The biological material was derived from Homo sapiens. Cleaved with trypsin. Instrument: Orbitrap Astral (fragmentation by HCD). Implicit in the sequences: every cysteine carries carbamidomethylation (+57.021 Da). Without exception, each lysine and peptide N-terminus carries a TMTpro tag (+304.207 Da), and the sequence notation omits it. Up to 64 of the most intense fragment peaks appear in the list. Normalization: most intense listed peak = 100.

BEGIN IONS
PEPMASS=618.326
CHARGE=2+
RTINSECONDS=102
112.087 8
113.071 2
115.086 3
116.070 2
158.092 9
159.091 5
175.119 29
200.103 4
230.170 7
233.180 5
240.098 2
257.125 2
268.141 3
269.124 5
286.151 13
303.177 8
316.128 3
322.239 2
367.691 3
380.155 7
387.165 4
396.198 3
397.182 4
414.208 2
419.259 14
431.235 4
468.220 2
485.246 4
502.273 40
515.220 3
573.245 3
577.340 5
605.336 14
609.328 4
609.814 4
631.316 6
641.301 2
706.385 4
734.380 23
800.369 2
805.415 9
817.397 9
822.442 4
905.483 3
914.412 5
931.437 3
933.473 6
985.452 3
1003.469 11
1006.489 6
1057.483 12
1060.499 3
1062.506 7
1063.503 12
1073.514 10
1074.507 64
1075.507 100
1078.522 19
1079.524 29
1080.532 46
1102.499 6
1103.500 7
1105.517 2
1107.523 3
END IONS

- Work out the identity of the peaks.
  * 175.119 = y(1) +R
* 303.177 = y(2) +Q
* 431.235 = y(3) +Q
* 502.273 = y(4) +A
* 631.316 = y(5) +E
* 817.397 = y(6) +W
* 419.259 = b(1) +N
* 605.336 = b(2) +W
* 734.380 = b(3) +E
* 805.415 = b(4) +A
* 933.473 = b(5) +Q
* 158.092 = y(1)-17
* 286.151 = y(2)-17
* 414.208 = y(3)-17
* 485.246 = y(4)-17
* 800.369 = y(6)-17
* 577.340 = a(2)
* 706.385 = a(3)
* 905.483 = a(5)
* 609.814 = p-17(2+)
* 387.165 = internal-WEA
* 112.087 = imm. R-17
* 159.091 = imm. W

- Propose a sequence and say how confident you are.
  NWEAQQR
How sure: 99%
Runners-up: -

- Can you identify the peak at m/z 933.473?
  The peak at m/z 933.473 is b(5): the first 5 residues (NWEAQ), charge 1+.

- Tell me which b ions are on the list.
  b1, b2, b3, b4 and b5.

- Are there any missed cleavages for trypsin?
  It has none.

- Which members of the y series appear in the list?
  y1, y2, y3, y4, y5 and y6.